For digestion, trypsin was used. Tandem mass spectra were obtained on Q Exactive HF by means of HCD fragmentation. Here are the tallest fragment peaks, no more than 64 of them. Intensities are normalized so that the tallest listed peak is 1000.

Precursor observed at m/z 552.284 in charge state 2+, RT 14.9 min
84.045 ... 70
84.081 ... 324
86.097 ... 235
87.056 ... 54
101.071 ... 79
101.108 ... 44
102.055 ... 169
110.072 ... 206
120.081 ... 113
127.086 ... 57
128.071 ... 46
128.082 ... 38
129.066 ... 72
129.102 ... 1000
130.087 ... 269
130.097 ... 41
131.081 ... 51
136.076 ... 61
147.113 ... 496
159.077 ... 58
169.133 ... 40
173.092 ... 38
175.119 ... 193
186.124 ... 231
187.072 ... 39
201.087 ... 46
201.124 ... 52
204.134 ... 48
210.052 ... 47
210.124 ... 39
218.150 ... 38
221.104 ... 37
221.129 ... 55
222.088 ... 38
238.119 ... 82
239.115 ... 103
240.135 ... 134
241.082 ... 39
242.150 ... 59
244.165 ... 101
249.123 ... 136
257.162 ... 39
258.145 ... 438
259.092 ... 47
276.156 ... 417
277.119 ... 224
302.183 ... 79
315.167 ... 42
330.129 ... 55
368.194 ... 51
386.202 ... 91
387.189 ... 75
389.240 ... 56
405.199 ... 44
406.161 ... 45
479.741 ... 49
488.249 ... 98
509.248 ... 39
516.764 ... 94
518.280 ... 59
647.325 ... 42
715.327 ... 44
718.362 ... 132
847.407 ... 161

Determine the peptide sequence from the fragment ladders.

With m/z 552.284 and charge 2+, the precursor has a neutral mass of 1102.553 Da.

Stepping through the y ions from the C-terminus, beginning from water plus a proton (19.018):
y1 147.113: +128.095 = K
y2 276.156: +129.043 = E
y3 389.240: +113.084 = L/I
y4 518.280: +129.040 = E
y5 647.325: +129.045 = E
y6 718.362: +71.037 = A
y7 847.407: +129.045 = E
The whole peptide (MH+) lies 256.15 above the last y ion, matching a gap that fits K + Q (order open)

b-ion ladder, read starting at the N-terminus, from a single proton (1.007):
b(n) 129.066: +128.059 = a gap that fits Q, or A + G (order open)
b(n) 257.162: +128.096 = K
b(n) 386.202: +129.040 = E
b(n) 715.327: +329.125 = an unresolved gap
Delta mass, final b ion to full peptide (MH+ minus water): 370.22 = an unresolved gap

From these steps alone: <gap 128.059>KEAEELEK. Leu and Ile weigh the same, so both are written L.

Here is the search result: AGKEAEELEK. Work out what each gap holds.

128.059 = AG (calculated 128.059)
Peptide mass: 1102.551 Da (calculated).

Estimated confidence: 99%
Annotated peaks:
ion	m/z
y(1)-H2O	129.102
y(1)	147.113
y(2)-H2O	258.145
y(2)	276.156
immonium K-NH3	84.081
y(1)-NH3	130.087
immonium L/I	86.097
internal GK	186.124
immonium E	102.055
y(7)	847.407
b(3)-NH3	240.135
y(6)	718.362
y(8)++	488.249
y(9)++	516.764
b(4)	386.202
a(2)	101.071
b(2)	129.066
immonium E-H2O	84.045
y(4)	518.280
y(3)	389.240
internal EAE	330.129
b(4)-H2O	368.194
y(8)-NH3++	479.741
internal EE	259.092
internal EA	201.087
b(7)	715.327
immonium K	101.108
y(5)	647.325
internal GKE	315.167
b(3)	257.162
internal EE-H2O	241.082
internal EA-CO	173.092